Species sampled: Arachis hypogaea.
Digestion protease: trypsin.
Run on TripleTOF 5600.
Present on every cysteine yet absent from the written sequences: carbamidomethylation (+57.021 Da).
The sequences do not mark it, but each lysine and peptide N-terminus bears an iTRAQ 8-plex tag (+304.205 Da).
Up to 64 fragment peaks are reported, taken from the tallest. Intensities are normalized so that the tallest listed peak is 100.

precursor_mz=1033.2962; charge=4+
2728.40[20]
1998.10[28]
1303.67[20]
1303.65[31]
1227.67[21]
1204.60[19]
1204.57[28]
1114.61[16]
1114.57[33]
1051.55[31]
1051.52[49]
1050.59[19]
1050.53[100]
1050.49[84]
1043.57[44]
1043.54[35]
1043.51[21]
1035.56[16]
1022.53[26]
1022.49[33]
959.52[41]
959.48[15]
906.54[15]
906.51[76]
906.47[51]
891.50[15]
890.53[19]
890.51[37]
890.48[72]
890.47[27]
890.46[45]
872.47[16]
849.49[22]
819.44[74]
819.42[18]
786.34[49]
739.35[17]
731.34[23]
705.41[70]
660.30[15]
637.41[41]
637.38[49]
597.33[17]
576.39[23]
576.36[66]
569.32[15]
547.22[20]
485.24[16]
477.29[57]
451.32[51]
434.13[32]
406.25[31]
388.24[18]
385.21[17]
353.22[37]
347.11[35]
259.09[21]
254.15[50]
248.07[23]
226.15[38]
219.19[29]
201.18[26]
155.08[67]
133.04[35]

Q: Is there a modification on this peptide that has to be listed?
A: No, there is none to report.

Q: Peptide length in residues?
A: A total of 34 residues.

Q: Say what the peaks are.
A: {"451.32": "y1 +K", "637.41": "y2 +W", "849.49": "y4 +PD", "906.51": "y5 +G", "1043.57": "y6 +H", "1114.61": "y7 +A", "1227.67": "y8 +L", "1998.10": "y16", "2728.40": "y23", "406.25": "b1 +T", "477.29": "b2 +A", "576.36": "b3 +V", "705.41": "b4 +E", "819.44": "b5 +N", "890.48": "b6 +A", "1050.53": "b7 +C", "1204.60": "b9 +PG", "1303.67": "b10 +V", "872.47": "b6-H2O", "1022.53": "a7", "254.15": "int(PGV)", "353.22": "int(PGVV)", "385.21": "int(LAAE)", "434.13": "int(SCAD)", "133.04": "imm(C(cam))"}

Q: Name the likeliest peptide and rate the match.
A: TAVENACPGVVSCADILALAAEISSVLAHGPDWK
Certainty: high

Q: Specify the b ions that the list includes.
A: b1, b2, b3, b4, b5, b6, b7, b9 and b10.

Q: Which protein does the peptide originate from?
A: Peroxidase (Ahy_A04g020861, A0A445DIQ5), residues 113 to 146 (shared; other genes: 1).